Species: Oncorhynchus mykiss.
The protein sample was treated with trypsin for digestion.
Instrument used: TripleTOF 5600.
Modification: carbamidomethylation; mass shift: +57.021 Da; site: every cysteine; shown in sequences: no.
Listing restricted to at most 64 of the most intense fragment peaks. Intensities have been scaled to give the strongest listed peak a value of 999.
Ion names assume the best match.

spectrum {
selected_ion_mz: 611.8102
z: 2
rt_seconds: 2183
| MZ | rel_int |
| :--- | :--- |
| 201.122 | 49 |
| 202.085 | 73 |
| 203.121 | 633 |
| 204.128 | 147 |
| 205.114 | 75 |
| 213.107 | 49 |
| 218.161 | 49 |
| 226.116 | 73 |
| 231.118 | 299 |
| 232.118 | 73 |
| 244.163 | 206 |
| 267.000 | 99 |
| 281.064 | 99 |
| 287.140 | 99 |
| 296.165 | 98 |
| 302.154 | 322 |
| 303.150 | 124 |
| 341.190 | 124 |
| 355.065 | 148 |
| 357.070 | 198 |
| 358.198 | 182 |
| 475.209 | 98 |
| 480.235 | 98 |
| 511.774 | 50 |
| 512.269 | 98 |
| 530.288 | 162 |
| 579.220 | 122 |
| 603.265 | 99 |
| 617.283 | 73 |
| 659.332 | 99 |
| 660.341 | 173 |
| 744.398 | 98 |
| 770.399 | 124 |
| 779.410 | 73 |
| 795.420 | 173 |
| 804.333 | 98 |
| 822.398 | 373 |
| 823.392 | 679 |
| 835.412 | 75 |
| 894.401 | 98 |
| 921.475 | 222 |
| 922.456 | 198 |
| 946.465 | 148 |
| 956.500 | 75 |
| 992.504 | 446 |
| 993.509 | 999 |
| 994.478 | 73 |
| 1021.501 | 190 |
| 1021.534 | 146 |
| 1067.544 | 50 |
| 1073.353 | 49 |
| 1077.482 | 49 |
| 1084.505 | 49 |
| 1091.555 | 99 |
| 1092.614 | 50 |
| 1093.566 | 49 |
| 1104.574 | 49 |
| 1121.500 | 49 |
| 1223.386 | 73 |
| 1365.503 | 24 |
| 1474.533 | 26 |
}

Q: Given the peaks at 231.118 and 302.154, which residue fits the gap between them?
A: gap=71.036; residue=alanine (A); residue mass=71.037

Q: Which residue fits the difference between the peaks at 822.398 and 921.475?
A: It works out to 99.077, which fits valine (V) (residue mass 99.068).

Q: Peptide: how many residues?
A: The peptide is 11 residues long.

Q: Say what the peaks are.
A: 244.163: y2 +PK | 530.288: y5 +TAN | 659.332: y6 +E | 822.398: y7 +Y | 921.475: y8 +V | 992.504: y9 +A | 1091.555: y10 +V | 231.118: b2 +MV | 302.154: b3 +A | 213.107: b2-H2O | 203.121: a2

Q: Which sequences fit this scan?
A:
- MVAVYETANPK - 99%